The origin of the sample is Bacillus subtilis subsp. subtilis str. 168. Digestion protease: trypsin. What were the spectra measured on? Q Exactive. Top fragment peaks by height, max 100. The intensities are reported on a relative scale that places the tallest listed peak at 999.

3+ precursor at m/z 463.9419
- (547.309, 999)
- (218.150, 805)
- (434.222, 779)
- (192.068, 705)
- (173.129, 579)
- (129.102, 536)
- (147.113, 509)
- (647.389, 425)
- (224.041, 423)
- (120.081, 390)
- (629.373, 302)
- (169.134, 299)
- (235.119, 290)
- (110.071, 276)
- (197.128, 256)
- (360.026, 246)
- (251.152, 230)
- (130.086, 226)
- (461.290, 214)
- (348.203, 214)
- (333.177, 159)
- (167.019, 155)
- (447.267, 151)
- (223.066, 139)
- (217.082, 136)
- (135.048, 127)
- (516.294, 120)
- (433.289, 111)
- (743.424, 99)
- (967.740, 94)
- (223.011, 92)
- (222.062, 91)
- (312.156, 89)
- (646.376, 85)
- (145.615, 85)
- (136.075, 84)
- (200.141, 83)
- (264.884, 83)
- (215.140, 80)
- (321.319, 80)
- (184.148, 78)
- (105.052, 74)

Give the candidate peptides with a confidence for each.
* IPHLVSPVITDAK (confidence 99%)

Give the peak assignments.
110.071: H immonium
129.102: y1-18
130.086: y1-17
147.113: y1
169.134: int. PV-28
197.128: int. PV
200.141: y2-18
215.140: int. IT
217.082: int. TD
218.150: y2
235.119: int. PH
251.152: int. HL
333.177: y3
348.203: b3
433.289: a4
434.222: y4
461.290: b4
547.309: y5
629.373: b6-18
646.376: y6
647.389: b6
743.424: y7